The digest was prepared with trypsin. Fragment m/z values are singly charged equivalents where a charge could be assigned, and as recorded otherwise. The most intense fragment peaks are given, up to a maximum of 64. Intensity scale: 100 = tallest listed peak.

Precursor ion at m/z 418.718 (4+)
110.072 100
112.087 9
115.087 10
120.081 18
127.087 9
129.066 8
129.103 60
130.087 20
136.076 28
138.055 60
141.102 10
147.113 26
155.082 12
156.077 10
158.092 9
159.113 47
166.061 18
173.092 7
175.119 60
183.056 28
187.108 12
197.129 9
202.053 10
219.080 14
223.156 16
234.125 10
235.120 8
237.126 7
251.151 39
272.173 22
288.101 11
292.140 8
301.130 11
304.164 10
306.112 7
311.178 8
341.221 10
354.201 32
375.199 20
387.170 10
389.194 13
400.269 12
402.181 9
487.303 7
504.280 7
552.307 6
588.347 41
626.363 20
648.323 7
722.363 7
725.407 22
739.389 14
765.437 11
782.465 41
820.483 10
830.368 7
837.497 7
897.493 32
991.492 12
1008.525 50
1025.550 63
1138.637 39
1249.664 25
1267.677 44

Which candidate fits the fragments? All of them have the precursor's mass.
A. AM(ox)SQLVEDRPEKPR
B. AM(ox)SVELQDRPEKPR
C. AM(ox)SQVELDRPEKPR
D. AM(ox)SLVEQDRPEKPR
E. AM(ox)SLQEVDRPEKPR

Answer: B
Per candidate, the matched b and y ions number 8 for A, 11 for B, 8 for C, 9 for D and 8 for E.

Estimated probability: 99%
Ions assigned: y1 at 175.119, y2 at 272.173, y3 at 400.269, y5 at 626.363, y6 at 782.465, y7 at 897.493, y8 at 1025.550, y9 at 1138.637, y10 at 1267.677, b2 at 219.080, b3 at 306.112, y1-NH3 at 158.092, y6-NH3 at 765.437, y8-NH3 at 1008.525, y10-H2O at 1249.664, b2-CH4SO at 155.082, b3-H2O at 288.101, b4-H2O at 387.170, imm(R-NH3) at 112.087